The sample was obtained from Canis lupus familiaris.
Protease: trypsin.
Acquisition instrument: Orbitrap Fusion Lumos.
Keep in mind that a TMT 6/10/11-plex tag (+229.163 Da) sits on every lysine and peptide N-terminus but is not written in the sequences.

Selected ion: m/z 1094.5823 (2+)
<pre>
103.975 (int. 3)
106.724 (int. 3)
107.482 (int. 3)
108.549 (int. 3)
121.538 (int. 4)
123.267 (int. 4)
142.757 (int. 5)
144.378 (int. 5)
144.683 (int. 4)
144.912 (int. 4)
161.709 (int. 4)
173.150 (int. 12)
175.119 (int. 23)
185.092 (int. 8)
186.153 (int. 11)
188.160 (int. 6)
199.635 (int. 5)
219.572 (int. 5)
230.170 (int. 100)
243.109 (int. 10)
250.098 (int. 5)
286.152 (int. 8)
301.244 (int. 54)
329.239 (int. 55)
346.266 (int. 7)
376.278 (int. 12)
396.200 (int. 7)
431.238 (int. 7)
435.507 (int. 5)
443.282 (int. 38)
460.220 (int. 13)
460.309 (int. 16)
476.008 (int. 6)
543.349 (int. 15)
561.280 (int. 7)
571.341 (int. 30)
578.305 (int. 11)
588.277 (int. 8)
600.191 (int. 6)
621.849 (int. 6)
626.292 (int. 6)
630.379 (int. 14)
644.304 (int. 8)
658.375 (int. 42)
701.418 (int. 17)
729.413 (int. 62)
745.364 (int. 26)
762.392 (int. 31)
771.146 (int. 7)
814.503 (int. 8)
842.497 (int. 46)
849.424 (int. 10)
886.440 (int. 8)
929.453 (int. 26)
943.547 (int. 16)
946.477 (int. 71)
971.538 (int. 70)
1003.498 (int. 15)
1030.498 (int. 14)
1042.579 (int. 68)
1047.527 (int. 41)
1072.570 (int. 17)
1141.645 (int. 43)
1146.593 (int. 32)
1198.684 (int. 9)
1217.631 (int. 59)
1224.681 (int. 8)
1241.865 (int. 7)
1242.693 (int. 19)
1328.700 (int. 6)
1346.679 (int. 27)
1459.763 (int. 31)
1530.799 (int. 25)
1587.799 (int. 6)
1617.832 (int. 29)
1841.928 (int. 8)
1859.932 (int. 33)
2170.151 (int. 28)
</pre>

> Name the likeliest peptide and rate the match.
VNQSALEAVTPSPSFQQR
How sure: firm

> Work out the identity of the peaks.
175.12 y1
431.24 y3
578.31 y4
762.39 y6
849.42 y7
946.48 y8
1047.53 y9
1146.59 y10
1217.63 y11
1346.68 y12
1459.76 y13
1530.80 y14
1617.83 y15
1859.93 y17
329.24 b1
443.28 b2
571.34 b3
658.38 b4
729.41 b5
842.50 b6
971.54 b7
1042.58 b8
1141.65 b9
1242.69 b10
286.15 y2-NH3
561.28 y4-NH3
745.36 y6-NH3
929.45 y8-NH3
1030.50 y9-NH3
1841.93 y17-H2O
1224.68 b10-H2O
301.24 a1
543.35 a3
630.38 a4
701.42 a5
814.50 a6
943.55 a7
185.09 internal-PS
243.11 internal-NQ
460.22 internal-PSFQ
588.28 internal-PSFQQ
644.30 internal-PSPSFQ
230.17 intact tag

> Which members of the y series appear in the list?
y1, y3, y4, y6, y7, y8, y9, y10, y11, y12, y13, y14, y15 and y17.

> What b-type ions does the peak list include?
b1, b2, b3, b4, b5, b6, b7, b8, b9 and b10.

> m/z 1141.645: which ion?
You are looking at b9 at m/z 1141.645, which corresponds to the first 9 residues (VNQSALEAV), charge 1+.